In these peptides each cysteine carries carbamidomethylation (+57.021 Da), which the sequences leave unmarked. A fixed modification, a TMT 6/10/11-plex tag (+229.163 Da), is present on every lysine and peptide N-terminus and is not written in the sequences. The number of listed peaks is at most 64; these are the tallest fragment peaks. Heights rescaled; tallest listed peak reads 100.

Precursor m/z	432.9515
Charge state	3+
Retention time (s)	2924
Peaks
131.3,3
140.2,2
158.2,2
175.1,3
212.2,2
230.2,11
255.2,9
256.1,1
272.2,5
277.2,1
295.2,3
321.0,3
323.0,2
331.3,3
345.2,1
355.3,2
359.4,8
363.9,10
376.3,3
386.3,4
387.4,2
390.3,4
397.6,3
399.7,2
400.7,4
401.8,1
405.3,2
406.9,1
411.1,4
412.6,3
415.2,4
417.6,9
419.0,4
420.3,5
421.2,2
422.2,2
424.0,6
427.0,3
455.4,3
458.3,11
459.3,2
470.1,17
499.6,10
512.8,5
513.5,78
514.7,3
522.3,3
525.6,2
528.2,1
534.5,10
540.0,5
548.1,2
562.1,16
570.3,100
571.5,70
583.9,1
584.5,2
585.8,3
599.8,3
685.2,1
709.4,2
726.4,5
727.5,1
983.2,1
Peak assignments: 175.1 [y1 +R], 359.4 [y3 +AL], 458.3 [y4 +V], 386.3 [b1 +R], 570.3 [b3 +PS], 726.4 [b4 +R], 363.9 [b4^2], 420.3 [b5^2 +L], 470.1 [b6^2 +V], 562.1 [b8^2 +AL], 158.2 [y1-NH3], 455.4 [a2], 459.3 [y4 isotope]
Putative peptide: RPSRLVALR
Certainty: probable, 90%
Lower-ranked matches: none close
Elemental formula: C54[13C]4H106N19[15N]O13
Monoisotopic mass: 1295.8353 Da
Explained intensity: 37%
Bonds covered: 6 of 8
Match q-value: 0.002
Source protein: Beta-1 adrenergic receptor (ADRB1, P08588)
Residues: 310-318
Measured neutral mass: 1295.833 Da
Order taken from the database: P2-S3, A7-L8

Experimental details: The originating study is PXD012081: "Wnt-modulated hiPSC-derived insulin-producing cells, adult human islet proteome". Source species: Homo sapiens. Experimental condition: run type: fraction series; material: hiPSC-derived pancreatic endocrine cells and adult pancreatic islets (mixed in TMT pool); extract: basic pH reversed-phase peptide fraction. Digestion: trypsin. For these measurements the instrument was Orbitrap Fusion and fragmentation was done by CID. Fragment masses are of low resolution, good to about 0.5 m/z.